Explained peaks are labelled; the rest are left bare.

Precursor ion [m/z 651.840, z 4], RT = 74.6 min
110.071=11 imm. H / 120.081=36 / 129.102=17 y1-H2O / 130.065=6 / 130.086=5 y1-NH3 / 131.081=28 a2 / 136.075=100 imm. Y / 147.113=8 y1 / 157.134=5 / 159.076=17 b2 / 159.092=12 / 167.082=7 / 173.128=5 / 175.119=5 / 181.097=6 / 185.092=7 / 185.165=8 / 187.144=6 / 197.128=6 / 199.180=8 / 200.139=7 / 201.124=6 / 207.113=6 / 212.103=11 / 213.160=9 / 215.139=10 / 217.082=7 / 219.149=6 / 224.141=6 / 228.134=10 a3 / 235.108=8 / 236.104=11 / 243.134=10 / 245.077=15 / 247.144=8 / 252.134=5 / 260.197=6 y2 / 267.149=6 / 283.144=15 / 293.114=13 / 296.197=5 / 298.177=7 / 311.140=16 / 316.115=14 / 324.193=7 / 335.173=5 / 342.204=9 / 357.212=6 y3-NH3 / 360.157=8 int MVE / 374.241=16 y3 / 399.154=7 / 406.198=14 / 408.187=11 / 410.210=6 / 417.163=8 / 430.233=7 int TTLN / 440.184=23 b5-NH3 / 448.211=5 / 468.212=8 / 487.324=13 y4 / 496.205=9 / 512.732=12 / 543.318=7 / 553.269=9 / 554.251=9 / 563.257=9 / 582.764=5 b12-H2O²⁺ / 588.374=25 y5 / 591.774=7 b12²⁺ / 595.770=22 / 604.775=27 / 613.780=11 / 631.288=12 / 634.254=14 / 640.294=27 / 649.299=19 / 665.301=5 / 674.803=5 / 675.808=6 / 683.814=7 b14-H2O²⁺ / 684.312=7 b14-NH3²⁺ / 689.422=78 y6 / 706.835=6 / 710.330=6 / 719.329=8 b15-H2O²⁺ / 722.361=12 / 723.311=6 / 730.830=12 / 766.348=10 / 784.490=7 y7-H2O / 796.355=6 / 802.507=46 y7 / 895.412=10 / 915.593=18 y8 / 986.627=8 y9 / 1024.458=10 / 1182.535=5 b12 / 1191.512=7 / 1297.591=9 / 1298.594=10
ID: SAPNSGTAHMVETTAYALLTTLNLK
Match confidence: 90%
Modified residues: none
Calculated mass: 2603.3265 Da
Intensity explained: 41%
From protein: Complement C5 (C5, A0A6J2EZS2)
Position in protein: 1238-1262

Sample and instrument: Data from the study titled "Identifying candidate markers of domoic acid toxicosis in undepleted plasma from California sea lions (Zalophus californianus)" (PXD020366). The sample is from Zalophus californianus. Recorded for this sample: material: plasma, undepleted. Proteins were digested with trypsin. Spectra from Orbitrap Fusion Lumos.